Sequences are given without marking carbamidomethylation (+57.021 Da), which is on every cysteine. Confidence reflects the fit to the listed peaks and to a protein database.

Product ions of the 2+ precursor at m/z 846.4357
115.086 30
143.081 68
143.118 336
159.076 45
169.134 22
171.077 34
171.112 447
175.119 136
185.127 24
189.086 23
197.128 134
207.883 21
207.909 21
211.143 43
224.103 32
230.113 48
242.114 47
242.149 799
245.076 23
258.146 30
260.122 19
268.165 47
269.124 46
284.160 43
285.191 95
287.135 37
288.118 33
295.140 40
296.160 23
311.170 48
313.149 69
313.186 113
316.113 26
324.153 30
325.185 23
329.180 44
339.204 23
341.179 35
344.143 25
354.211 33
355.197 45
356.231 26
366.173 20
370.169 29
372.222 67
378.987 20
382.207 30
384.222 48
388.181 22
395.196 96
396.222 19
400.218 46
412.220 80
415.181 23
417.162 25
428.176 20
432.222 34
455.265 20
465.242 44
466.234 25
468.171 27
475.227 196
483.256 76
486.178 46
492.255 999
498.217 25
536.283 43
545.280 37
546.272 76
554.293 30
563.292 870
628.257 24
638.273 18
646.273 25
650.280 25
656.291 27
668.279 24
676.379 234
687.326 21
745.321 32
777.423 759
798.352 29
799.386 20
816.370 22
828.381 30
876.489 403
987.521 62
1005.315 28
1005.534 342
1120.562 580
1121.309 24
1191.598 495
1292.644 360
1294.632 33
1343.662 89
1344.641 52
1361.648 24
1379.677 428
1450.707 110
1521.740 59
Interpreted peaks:
175.12  y(1)+ +R
492.26  y(4)+ +PGY
563.29  y(5)+ +A
676.38  y(6)+ +I
777.42  y(7)+ +T
876.49  y(8)+ +V
1005.53  y(9)+ +E
1120.56  y(10)+ +D
1191.60  y(11)+ +A
1292.64  y(12)+ +T
1379.68  y(13)+ +S
1450.71  y(14)+ +A
1521.74  y(15)+ +A
171.11  b(2)+ +GI
242.15  b(3)+ +A
313.19  b(4)+ +A
400.22  b(5)+ +S
687.33  b(8)+ +TAD
816.37  b(9)+ +E
475.23  y(4)-NH3+
987.52  y(9)-H2O+
382.21  b(5)-H2O+
483.26  b(6)-H2O+
554.29  b(7)-H2O+
143.12  a(2)+
285.19  a(4)+
372.22  a(5)+
115.09  int AA-CO
143.08  int AA
159.08  int AS
171.08  int ST-H2O
185.13  int IA
189.09  int ST
230.11  int AAS
242.11  int AST-H2O
245.08  int DE
260.12  int AST
288.12  int TAD
316.11  int ADE
339.20  int IAPG
344.14  int DEV
415.18  int ADEV
417.16  int TADE
Possible peptides: {"GIAASTADEVTIAPGYR": 0.99}
Calculated mass: 1690.8526 Da | Error: +2.5 ppm | Intensity explained: 80% | Bond coverage: 13 of 16 | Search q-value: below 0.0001 | Precursor neutral mass: 1690.857 Da | Order not fixed by the main ion series: G1-I2, P14-Y16

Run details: Digestion of the proteins employed trypsin. Fragment spectra were generated by HCD and measured on Q Exactive.